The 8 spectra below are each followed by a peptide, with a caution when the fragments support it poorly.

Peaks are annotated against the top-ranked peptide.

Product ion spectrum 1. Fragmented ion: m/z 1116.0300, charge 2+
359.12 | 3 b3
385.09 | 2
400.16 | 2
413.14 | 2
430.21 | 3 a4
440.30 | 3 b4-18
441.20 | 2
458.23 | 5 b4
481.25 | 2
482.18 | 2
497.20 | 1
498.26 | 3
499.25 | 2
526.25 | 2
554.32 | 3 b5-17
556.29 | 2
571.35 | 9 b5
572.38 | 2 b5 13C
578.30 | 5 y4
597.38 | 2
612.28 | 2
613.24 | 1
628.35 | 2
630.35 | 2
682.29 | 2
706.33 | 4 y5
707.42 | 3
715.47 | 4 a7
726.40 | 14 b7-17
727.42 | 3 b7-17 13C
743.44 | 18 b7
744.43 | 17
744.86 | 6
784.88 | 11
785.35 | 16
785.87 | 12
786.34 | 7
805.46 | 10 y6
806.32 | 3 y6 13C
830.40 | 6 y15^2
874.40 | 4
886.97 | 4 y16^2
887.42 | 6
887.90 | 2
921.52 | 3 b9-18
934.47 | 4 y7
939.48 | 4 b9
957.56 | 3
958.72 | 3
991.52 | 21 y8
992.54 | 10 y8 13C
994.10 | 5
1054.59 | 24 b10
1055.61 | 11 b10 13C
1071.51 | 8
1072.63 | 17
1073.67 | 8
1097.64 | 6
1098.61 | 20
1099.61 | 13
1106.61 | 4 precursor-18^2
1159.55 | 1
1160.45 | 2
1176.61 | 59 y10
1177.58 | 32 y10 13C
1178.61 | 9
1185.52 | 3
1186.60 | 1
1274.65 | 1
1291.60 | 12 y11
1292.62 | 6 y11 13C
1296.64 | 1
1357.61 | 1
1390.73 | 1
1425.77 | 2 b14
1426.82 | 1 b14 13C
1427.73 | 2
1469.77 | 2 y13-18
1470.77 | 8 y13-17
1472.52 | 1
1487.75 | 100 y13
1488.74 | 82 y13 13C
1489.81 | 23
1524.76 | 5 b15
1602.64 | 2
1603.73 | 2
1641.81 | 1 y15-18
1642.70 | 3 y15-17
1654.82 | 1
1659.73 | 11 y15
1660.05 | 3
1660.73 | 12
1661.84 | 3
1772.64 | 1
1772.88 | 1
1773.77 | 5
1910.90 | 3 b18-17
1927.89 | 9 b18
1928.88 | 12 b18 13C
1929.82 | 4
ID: IMNVLGDPVDGKGEVQC[Carbamidomethyl]DQR isolated at M+1 99%
Chemical formula: C91H152N28O33S2
Calculated monoisotopic mass: 2229.0518 Da

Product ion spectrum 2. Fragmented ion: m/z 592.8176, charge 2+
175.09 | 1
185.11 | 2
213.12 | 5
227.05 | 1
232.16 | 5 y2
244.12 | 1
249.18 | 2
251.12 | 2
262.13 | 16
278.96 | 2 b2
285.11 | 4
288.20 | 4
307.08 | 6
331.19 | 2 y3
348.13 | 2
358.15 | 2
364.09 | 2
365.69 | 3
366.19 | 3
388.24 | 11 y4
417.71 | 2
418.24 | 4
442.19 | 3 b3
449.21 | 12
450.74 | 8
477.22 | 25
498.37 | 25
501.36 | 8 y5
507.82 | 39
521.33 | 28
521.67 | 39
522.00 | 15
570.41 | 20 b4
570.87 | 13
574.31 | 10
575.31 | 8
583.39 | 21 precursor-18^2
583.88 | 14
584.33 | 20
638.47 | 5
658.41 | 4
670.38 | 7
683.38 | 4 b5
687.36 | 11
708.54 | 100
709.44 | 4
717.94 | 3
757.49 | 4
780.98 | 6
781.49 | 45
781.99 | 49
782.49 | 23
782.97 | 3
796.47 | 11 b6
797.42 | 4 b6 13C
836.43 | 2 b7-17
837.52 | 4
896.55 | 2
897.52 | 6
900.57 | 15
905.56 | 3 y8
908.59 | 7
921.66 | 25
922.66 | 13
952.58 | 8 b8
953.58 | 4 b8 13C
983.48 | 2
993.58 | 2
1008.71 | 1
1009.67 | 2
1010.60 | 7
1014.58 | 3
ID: DYYQILGVGR isolated at M+1 55%; or anything else 45%

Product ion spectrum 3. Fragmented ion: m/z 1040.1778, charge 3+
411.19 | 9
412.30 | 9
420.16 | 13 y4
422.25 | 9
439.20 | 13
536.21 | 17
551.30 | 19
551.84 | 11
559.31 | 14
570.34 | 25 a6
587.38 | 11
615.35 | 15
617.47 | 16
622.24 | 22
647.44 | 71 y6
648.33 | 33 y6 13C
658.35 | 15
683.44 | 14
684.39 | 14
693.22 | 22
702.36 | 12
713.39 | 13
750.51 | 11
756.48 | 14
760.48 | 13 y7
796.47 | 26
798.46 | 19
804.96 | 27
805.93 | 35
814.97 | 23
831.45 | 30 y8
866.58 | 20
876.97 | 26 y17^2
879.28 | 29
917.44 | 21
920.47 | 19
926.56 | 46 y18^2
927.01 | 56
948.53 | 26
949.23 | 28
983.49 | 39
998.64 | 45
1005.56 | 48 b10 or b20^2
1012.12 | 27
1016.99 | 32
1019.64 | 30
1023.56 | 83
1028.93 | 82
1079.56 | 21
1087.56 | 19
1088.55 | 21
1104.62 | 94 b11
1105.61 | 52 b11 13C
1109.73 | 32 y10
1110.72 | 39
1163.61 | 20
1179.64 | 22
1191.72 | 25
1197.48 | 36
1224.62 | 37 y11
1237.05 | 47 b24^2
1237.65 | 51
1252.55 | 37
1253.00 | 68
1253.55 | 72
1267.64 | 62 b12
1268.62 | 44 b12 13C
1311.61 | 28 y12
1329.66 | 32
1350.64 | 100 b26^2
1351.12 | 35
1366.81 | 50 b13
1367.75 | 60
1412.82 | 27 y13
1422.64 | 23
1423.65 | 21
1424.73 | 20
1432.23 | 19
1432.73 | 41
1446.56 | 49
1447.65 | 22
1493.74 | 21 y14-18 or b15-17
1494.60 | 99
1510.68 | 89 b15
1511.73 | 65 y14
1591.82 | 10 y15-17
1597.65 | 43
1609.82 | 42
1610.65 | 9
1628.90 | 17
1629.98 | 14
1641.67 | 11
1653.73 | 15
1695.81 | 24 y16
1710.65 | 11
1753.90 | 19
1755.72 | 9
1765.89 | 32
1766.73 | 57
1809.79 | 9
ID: [Carbamyl]-GGVPMIHGNVVYVGSPVTSDYDAINLDTGK 40%; or anything else 60%

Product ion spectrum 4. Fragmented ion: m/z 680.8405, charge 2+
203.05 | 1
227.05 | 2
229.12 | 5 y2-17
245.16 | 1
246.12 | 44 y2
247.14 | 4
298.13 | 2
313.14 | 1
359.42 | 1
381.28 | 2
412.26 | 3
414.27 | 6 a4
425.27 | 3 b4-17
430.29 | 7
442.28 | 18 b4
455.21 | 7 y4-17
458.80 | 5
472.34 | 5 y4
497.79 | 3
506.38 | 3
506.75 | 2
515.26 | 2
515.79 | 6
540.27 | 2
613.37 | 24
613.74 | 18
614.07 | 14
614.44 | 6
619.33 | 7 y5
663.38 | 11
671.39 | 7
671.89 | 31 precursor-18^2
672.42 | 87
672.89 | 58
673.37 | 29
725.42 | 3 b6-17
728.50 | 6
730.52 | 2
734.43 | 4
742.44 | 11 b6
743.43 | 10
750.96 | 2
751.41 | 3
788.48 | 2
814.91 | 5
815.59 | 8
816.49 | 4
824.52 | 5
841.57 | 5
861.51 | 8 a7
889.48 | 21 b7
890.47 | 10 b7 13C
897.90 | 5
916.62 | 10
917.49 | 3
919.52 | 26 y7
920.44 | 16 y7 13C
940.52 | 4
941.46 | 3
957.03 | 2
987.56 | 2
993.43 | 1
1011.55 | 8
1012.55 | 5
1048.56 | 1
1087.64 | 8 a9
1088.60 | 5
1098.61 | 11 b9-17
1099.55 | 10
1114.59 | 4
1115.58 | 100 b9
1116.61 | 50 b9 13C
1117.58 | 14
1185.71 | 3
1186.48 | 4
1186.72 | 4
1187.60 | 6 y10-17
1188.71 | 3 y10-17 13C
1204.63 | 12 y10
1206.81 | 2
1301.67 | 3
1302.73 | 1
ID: RGVQ[Deamidated]WNFPEAR 98%
Chemical formula: C61H89N19O17
Calculated monoisotopic mass: 1359.6684 Da
Mass error: -1.4 ppm

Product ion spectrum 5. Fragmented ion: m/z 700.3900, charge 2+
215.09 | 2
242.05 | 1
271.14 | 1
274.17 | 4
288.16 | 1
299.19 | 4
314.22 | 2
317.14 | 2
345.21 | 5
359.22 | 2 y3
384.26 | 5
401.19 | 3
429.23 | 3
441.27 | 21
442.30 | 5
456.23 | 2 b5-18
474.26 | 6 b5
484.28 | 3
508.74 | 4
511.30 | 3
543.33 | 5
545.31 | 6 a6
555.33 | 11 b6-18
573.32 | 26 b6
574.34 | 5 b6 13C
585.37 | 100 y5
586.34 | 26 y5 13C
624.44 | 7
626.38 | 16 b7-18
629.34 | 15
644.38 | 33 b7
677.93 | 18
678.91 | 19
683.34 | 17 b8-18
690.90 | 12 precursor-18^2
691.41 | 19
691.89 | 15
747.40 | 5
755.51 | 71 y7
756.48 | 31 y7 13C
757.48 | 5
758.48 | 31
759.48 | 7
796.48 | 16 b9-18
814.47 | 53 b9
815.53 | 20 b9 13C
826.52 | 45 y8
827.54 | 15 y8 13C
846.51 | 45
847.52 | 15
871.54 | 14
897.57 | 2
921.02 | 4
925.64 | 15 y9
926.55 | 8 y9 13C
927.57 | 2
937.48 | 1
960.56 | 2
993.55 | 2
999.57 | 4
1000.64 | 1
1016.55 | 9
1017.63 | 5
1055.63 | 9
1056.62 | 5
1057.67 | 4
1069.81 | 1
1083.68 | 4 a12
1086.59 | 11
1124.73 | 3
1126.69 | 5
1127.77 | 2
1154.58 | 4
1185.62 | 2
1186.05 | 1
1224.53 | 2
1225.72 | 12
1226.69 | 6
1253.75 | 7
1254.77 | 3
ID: LASAMVAGIPEAIR isolated at M+1 90%
Chemical formula: C61H107N17O18S
Calculated monoisotopic mass: 1397.7701 Da

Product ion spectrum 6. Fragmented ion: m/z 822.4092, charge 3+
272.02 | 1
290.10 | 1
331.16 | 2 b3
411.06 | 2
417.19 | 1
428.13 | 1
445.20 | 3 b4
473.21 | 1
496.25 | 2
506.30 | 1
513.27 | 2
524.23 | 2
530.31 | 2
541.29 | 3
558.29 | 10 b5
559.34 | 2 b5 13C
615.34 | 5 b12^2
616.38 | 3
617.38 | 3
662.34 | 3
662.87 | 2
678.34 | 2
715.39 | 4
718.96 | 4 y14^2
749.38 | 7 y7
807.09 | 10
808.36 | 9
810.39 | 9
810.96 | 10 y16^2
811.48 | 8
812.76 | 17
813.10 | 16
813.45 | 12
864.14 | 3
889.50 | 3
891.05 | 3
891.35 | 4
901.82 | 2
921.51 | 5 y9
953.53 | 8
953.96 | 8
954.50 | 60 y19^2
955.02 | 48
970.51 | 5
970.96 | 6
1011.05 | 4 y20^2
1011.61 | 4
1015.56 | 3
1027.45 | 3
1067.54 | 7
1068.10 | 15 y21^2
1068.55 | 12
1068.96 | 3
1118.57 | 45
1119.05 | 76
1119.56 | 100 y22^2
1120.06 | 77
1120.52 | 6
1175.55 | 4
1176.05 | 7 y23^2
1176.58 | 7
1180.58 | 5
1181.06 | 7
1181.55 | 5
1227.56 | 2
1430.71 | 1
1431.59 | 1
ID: NLCNIPCSALLSSDITASVNCAKK 99%
Chemical formula: C102H177N29O35S3
Calculated monoisotopic mass: 2464.2124 Da
Mass error: -2.7 ppm

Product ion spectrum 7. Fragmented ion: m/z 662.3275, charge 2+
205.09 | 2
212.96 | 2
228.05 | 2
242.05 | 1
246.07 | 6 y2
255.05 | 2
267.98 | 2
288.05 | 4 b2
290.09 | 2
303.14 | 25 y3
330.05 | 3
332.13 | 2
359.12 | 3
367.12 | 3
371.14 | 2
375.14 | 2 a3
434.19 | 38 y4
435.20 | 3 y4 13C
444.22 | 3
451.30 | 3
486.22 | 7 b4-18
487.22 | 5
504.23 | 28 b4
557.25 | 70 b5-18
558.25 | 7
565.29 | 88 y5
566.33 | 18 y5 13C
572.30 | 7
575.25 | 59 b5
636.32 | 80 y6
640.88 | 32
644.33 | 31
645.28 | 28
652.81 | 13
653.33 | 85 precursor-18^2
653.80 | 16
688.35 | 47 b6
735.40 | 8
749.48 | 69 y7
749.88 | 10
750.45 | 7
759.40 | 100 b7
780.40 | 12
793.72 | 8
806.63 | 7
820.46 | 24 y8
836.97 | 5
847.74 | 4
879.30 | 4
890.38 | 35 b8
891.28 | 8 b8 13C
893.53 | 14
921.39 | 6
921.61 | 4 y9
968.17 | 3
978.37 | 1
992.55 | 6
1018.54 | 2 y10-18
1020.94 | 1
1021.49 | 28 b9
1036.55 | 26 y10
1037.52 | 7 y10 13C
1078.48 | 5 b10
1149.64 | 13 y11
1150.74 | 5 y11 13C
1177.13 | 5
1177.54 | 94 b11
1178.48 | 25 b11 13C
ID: [Carbamyl]-MIDTALAMMGVK 90%
Chemical formula: C55H98N14O17S3
Calculated monoisotopic mass: 1322.6397 Da
Mass error: +0.6 ppm

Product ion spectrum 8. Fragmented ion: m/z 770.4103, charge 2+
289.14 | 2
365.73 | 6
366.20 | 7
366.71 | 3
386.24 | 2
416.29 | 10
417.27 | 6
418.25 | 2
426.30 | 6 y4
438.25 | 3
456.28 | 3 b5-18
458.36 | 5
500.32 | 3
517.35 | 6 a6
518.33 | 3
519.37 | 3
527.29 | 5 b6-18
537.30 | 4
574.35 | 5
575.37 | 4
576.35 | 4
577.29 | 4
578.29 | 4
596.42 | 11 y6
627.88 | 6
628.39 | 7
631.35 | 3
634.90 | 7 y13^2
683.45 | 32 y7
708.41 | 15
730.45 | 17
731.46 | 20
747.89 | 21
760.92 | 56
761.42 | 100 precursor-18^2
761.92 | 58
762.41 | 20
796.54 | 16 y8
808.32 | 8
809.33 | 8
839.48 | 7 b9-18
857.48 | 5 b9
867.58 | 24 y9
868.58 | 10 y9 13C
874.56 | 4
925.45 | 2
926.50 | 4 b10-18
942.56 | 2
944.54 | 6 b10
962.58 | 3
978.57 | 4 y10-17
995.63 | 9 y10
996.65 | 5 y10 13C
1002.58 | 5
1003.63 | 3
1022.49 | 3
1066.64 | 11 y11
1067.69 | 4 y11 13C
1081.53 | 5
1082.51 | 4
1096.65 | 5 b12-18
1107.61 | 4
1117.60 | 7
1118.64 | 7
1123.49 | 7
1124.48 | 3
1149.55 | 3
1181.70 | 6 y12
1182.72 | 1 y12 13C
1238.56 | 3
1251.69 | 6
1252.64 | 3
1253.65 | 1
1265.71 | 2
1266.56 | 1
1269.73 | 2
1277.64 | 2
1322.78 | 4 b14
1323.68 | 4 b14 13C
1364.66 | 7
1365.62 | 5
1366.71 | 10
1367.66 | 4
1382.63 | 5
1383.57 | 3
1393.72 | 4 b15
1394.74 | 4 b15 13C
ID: GTLSDAQAISGLHAAK 99%
Chemical formula: C65H110N20O23
Calculated monoisotopic mass: 1538.8053 Da
Mass error: +0.5 ppm

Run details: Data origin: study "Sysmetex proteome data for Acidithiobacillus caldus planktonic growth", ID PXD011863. Material from Acidithiobacillus caldus was analysed. Peptides were generated by digestion with trypsin. Data were collected on LTQ Orbitrap Elite. MS2 resolution: low (0.5 m/z tolerance).